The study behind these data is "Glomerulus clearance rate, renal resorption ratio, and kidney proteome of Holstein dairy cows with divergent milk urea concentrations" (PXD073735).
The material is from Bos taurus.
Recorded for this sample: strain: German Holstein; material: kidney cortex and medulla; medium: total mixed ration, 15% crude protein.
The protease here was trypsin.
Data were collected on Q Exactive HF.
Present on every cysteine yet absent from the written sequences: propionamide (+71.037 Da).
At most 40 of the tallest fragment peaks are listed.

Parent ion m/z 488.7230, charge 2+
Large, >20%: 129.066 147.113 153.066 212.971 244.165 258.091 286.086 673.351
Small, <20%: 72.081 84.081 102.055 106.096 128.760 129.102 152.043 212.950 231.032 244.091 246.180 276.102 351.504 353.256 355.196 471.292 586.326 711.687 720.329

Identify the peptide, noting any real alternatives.
ECSDVQPK (secure)

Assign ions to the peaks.
72.081  immonium V
84.081  immonium K-NH3
102.055  a1
129.102  y1-H2O
147.113  y1
244.165  y2
276.102  a2
286.086  b2-H2O
355.196  y3-NH3
471.292  y4
673.351  y6

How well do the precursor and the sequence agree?
The m/z calculates to 488.7238, so the error is -1.7 ppm.

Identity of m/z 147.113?
The annotation at m/z 147.113 is y1, which stands for the last residue (K), charge 1+.

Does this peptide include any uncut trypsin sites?
No.